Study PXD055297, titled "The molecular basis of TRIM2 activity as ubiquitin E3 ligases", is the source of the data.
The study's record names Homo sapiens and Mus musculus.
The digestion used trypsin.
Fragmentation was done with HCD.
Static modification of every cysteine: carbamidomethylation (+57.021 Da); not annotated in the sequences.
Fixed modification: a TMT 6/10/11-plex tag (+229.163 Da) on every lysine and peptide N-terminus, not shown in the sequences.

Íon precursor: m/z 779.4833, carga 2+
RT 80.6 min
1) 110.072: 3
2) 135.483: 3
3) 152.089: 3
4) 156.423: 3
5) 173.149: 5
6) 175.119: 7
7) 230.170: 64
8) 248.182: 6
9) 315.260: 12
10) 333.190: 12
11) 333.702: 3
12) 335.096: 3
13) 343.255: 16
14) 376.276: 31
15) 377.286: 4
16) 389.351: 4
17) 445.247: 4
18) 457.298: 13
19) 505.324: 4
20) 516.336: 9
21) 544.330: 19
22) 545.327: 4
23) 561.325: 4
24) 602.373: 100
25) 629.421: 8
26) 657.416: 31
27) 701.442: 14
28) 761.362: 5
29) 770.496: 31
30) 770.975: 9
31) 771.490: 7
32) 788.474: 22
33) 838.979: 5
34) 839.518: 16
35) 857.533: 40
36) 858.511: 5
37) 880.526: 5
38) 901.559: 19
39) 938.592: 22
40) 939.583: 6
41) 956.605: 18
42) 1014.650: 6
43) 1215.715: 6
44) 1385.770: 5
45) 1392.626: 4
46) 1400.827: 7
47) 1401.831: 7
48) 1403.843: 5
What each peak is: y1 = 376.276, y2 = 505.324, y3 = 602.373, y4 = 701.442, y5 = 788.474, y6 = 901.559, y7 = 1014.650, y9 = 1215.715, b1 = 343.255, b2 = 457.298, b3 = 544.330, b4 = 657.416, b5 = 770.496, b6 = 857.533, b7 = 956.605, b6-H2O = 839.518, b7-H2O = 938.592, b7-NH3 = 939.583, a1 = 315.260, a3 = 516.336, a4 = 629.421, prec-NH3^2 = 770.975, intact tag = 230.170
First choice: LNSLLSVPEK
ID confidence: 99%
Calculated mass: 1556.9543 Da; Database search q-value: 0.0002; Protein match: C1GALT1-specific chaperone 1 (C1galt1c1, Q9JMG2); Position in protein: 195-204; Neutral mass: 1556.952 Da; Order not shown by the fragments: none